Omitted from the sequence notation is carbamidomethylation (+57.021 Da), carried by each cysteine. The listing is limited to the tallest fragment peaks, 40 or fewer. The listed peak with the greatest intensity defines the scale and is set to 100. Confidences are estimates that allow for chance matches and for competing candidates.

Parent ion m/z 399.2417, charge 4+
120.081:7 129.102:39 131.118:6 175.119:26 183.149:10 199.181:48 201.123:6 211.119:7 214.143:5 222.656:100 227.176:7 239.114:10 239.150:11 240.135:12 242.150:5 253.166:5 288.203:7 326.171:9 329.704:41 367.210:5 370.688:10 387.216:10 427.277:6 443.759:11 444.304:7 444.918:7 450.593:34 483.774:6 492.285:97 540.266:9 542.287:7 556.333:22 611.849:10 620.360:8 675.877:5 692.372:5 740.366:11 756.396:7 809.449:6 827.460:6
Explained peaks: 175.12 = y1 +R; 444.30 = y3 +LR; 222.66 = y3^2; 329.70 = y5^2 +VD; 387.22 = y6^2 +D; 443.76 = y7^2 +L; 492.29 = y8^2 +P; 556.33 = y9^2 +K; 620.36 = y10^2 +Q; 227.18 = b2 +LI; 427.28 = y3-NH3; 214.14 = y3-NH3^2; 756.40 = y6-NH3; 483.77 = y8-NH3^2; 611.85 = y10-NH3^2; 675.88 = y11-NH3^2; 199.18 = a2; 242.15 = internal IQ; 326.17 = internal PLD; 540.27 = internal PLDVD
Best match: LIQQKPLDVDLRR [99%]
Mods: none | Monoisotopic mass: 1592.9362 Da | Intensity explained: 67% | Protein match: Transmembrane protein (TGME49_312150, A0A125YW17) | Protein's organism: Toxoplasma gondii | Measured neutral mass: 1592.938 Da | Residues the ladder does not order: V9-D10, L11-R12

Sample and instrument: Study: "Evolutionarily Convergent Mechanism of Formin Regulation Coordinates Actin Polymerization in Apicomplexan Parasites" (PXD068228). organism=Toxoplasma gondii ME49. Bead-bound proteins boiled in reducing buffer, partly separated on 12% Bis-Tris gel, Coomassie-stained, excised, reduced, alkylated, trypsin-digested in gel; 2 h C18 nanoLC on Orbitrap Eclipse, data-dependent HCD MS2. Experimental condition: strain: ME49; extract: in-gel tryptic digest. Protease used: trypsin. Spectra were acquired on Orbitrap Eclipse.